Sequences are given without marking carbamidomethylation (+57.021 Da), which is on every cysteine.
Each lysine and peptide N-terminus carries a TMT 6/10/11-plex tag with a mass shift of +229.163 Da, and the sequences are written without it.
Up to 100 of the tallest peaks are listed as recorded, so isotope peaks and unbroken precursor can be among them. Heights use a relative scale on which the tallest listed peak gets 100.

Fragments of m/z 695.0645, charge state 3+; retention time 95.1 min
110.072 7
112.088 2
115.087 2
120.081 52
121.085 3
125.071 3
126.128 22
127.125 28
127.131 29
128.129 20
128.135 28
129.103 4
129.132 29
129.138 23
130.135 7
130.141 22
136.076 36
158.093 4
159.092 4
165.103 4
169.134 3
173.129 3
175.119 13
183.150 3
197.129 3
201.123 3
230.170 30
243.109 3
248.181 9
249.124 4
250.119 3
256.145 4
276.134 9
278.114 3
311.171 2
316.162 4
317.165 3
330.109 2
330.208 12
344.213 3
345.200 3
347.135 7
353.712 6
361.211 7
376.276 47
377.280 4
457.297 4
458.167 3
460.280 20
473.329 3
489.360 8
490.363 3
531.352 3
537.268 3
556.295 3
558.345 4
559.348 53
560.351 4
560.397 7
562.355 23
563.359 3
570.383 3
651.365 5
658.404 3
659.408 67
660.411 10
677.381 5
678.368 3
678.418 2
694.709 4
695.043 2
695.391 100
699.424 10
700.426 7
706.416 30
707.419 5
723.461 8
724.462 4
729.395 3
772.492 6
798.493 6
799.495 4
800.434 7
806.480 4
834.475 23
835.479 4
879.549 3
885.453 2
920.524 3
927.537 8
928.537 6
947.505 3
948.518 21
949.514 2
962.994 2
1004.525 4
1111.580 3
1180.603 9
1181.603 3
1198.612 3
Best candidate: MVVFQNYSLLPWK
Estimated confidence: 0.99
Runners-up: none
Modified residues: only the fixed ones
Formula: C95[13C]8H157N19[15N]2O22S
Explained intensity: 69%
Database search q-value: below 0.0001
Source protein: Nitrate import ATP-binding protein NrtD (nrtD, P38046)
Protein's organism: Synechococcus elongatus
Labelled peaks: 659.408 (y3); 559.348 (b3); 120.081 (imm(F)); 376.276 (y1); 136.076 (imm(Y)); 230.170 (whole tag); 706.416 (b4); 127.131 (reporter); 129.132 (reporter); 127.125 (reporter); 128.135 (reporter); 562.355 (y2); 834.475 (b5); 129.138 (reporter); 130.141 (reporter); 126.128 (reporter); 948.518 (b6); 128.129 (reporter); 460.280 (b2); 330.208 (y3++); 660.411 (y3 M+1); 276.134 (int(FQ)); 1180.603 (b8-H2O); 361.211 (b1); 130.135 (reporter); 772.492 (y4); 707.419 (b4 M+1); 560.351 (b3 M+1); 377.280 (y1 M+1); 835.479 (b5 M+1); 159.092 (imm(W)); 806.480 (a5); 920.524 (a6); 1198.612 (b8); 243.109 (int(QN)); 531.352 (a3); 121.085 (imm(F) M+1); 173.129 (int(SL-CO)); 1111.580 (b7); 278.114 (int(NY)); 201.123 (int(SL)); 250.119 (int(NY-CO)); 563.359 (y2 M+1); 1181.603 (b8-H2O M+1); 678.418 (a4); 949.514 (b6 M+1)

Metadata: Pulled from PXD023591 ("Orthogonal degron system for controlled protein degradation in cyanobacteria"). This one is from Synechococcus elongatus PCC 7942 = FACHB-805. The study installs and optimizes an orthogonal degron system for inducible, controlled protein degradation in the cyanobacterium Synechococcus elongatus PCC 7942. Proteome-wide effects were assessed by TMT-labelled quantitative proteomics comparing uninduced cultures with cultures induced for 2 h and 4 h, three replicates each, all multiplexed in one run. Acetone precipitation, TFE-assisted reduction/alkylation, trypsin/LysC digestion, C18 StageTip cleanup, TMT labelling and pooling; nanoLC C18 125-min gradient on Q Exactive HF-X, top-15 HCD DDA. Proteolytic enzyme: trypsin.